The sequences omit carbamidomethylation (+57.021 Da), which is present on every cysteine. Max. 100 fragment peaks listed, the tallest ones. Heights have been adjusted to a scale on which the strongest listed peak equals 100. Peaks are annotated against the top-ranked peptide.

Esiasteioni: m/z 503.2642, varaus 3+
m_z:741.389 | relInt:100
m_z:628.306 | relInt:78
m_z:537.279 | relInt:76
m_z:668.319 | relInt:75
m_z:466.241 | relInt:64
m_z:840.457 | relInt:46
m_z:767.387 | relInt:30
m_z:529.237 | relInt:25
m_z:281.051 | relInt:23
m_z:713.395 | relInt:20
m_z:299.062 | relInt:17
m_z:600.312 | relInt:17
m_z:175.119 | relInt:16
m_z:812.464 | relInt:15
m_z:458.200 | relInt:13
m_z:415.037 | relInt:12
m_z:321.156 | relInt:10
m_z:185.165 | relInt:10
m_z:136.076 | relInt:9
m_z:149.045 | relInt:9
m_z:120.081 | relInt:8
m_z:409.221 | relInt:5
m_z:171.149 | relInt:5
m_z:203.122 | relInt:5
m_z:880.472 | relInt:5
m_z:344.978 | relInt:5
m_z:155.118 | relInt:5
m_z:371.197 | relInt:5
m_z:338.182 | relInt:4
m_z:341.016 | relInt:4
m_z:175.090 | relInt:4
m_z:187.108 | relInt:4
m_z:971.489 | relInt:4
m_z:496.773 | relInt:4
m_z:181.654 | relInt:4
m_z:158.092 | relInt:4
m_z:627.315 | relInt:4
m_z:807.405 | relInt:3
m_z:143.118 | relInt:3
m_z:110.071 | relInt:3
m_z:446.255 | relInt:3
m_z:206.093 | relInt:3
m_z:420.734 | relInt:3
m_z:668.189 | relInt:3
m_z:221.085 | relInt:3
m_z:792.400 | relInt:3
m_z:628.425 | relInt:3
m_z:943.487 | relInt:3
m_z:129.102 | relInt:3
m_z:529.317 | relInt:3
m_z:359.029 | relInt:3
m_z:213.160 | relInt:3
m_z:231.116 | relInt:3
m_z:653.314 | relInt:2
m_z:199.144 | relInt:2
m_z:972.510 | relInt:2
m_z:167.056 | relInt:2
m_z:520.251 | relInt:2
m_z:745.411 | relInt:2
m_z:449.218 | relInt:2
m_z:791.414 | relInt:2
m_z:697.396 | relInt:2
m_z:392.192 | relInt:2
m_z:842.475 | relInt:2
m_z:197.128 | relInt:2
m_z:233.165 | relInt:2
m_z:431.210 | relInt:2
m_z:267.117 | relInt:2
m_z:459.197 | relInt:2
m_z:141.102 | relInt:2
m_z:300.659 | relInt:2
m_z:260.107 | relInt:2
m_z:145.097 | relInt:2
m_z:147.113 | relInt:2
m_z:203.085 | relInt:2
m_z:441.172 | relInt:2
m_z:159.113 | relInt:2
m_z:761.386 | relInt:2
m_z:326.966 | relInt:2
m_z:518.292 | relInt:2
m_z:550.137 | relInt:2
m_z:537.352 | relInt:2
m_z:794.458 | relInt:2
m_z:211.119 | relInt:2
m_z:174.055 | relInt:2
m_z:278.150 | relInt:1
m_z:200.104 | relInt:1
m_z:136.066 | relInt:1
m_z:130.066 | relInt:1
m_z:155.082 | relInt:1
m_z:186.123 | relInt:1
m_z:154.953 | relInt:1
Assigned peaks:
136.076,Imm-Y
158.092,y1-NH3
175.090,internal MA-CO
175.119,y1
185.165,internal VL-CO
200.104,internal AGA
203.085,internal MA
203.122,internal VM-CO
211.119,b2-NH3
213.160,internal VL
231.116,internal VM
260.107,internal MAG
321.156,y2-NH3
338.182,y2
371.197,b7++
392.192,y3-NH3
409.221,y3
420.734,b8++
441.172,b4-NH3
449.218,y4-NH3
458.200,b4
466.241,y4
520.251,y5-NH3
529.237,b5
537.279,y5
600.312,a6
628.306,b6
668.319,y6
713.395,a7
741.389,b7
767.387,y7
812.464,a8
840.457,b8
880.472,y8
Proposed peptide: ARDDAVLVMAGAYR
ID confidence: strong
PTMs: none; Elemental formula: C64H106N20O20S; Calculated monoisotopic mass: 1506.7613 Da; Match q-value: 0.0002; Source protein: Uncharacterized HTH-type transcriptional regulator Rv0681 (Rv0681, O53789); Protein positions: 100-113; Precursor neutral mass: 1506.771 Da

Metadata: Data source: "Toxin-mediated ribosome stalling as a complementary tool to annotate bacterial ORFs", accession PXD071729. The sample comes from Mycobacterium tuberculosis H37Rv. Peptides were generated by digestion with trypsin. Analysis was carried out on Orbitrap Eclipse.